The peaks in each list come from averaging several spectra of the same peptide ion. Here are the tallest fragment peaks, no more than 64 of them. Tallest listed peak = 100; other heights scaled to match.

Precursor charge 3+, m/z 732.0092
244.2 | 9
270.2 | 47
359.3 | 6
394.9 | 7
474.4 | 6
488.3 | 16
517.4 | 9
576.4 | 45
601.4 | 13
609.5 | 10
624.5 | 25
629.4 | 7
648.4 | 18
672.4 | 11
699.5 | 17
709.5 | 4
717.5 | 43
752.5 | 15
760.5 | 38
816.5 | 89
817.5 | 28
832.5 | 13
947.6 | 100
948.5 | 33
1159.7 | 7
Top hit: LM[Oxidation]FHTAVMPDGM[Oxidation]ALAYAVSH (likely); or LMFHTAVM[Oxidation]PDGM[Oxidation]ALAYAVSH (long shot)
Matched peaks (top candidate):
244.2	b2-NH3
359.3	b6 2+
474.4	b8 2+
517.4	a4
576.4	y5
624.5	y12 2+
629.4	y6-H2O
699.5	b6-H2O
717.5	b6
760.5	y7
816.5	b7
817.5	b7 M+1
947.6	b8
948.5	b8 M+1
1159.7	b10

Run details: Organism(s): Zea mays. Fragmentation mode: HCD. Fragments were measured at unit resolution, so match them within 0.5 m/z.